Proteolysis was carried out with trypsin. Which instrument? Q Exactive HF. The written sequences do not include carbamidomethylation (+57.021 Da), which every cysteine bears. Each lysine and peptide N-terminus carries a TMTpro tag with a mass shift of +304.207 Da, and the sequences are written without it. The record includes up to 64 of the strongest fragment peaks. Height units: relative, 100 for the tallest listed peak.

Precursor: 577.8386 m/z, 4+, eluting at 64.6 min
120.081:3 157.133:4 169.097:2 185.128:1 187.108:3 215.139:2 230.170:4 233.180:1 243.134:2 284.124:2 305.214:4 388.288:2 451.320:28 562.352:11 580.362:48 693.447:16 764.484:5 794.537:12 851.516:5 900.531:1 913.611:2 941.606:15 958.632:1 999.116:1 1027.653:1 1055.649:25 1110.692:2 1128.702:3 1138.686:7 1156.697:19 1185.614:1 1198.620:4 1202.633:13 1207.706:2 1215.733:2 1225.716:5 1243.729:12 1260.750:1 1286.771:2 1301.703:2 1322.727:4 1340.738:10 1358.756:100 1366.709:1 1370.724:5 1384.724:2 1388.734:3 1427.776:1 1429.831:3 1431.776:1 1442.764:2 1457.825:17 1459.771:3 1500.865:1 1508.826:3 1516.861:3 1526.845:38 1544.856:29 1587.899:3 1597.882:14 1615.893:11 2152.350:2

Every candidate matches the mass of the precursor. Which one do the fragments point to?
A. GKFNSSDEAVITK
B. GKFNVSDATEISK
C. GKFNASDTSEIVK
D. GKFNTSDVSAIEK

Choose D, GKFNTSDVSAIEK. Series b and y, matched ions: 4 for A, 4 for B, 4 for C and 14 for D.

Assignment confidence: confident
Identified fragments: imm F 120.081 | internal AI-CO 157.133 | internal VS-H2O 169.097 | internal AI 185.128 | internal VS 187.108 | internal IE-CO 215.139 | internal IE 243.134 | intact tag 305.214 | y1 451.320 | y2-H2O 562.352 | y2 580.362 | y3 693.447 | y4 764.484 | b2 794.537 | y5 851.516 | a3 913.611 | b3 941.606 | a4 1027.653 | b4 1055.649 | a5 1128.702 | b5-H2O 1138.686 | b5 1156.697 | a6 1215.733 | b6-H2O 1225.716 | b6 1243.729 | b7-H2O 1340.738 | b7 1358.756 | a8 1429.831 | b8 1457.825 | a9 1516.861 | b9-H2O 1526.845 | b9 1544.856 | a10 1587.899 | b10-H2O 1597.882 | b10 1615.893